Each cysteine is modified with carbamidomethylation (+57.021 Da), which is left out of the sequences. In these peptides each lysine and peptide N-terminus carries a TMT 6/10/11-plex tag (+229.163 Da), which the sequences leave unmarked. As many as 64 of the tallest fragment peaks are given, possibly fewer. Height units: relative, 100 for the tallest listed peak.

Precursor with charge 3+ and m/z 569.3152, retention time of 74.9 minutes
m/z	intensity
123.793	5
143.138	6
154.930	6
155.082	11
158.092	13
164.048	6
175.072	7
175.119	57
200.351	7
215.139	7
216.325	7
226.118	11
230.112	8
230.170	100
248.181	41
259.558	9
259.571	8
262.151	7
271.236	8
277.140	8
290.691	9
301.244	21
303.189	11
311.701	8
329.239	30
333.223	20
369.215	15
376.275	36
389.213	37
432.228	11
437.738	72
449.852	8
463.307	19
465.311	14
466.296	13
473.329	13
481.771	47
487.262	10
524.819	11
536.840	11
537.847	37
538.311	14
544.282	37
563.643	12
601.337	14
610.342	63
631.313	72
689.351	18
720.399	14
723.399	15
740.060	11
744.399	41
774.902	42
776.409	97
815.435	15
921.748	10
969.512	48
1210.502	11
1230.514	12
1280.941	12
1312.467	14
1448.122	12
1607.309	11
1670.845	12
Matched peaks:
* 175.119 = y(1)
* 262.151 = y(2)
* 487.262 = y(4)
* 544.282 = y(5)
* 631.313 = y(6)
* 744.399 = y(7)
* 815.435 = y(8)
* 969.512 = y(10)
* 689.351 = y(13)(2+)
* 329.239 = b(1)
* 466.296 = b(2)
* 311.701 = b(3)(2+)
* 369.215 = b(4)(2+)
* 481.771 = b(7)(2+)
* 538.311 = b(8)(2+)
* 610.342 = b(10)(2+)
* 158.092 = y(1)-17
* 303.189 = b(3)-17(2+)
* 720.399 = b(4)-17
* 389.213 = b(5)-17(2+)
* 437.738 = b(6)-17(2+)
* 601.337 = b(10)-18(2+)
* 301.244 = a(1)
* 563.643 = prec-17(3+)
* 155.082 = GP internal
* 226.118 = PQ internal
* 230.170 = whole tag
Best match: VHRDGPALSGPQSR
Confidence: 99%
Modifications: only the fixed ones
Chemical formula: C69[13C]4H121N24[15N]O22
Precursor mass error: +0.9 ppm
Intensity explained: 58%
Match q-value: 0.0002
Source protein: Thymidine phosphorylase (TYMP, P19971)
Position in protein: 440-453
Species: Homo sapiens
Precursor neutral mass: 1704.924 Da
Order not fixed by the main ion series: G5-P6, P11-Q12

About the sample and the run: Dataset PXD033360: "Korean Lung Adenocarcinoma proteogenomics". Material from Homo sapiens was analysed. Recorded for this sample: material: lung tissue; clinical group: never-smoker lung adenocarcinoma without EGFR or ALK alteration; extract: tryptic peptides, high-pH reversed-phase fraction, global proteome; fraction: 10. The digestion used trypsin. Tandem mass spectra were obtained on Q Exactive by means of HCD fragmentation.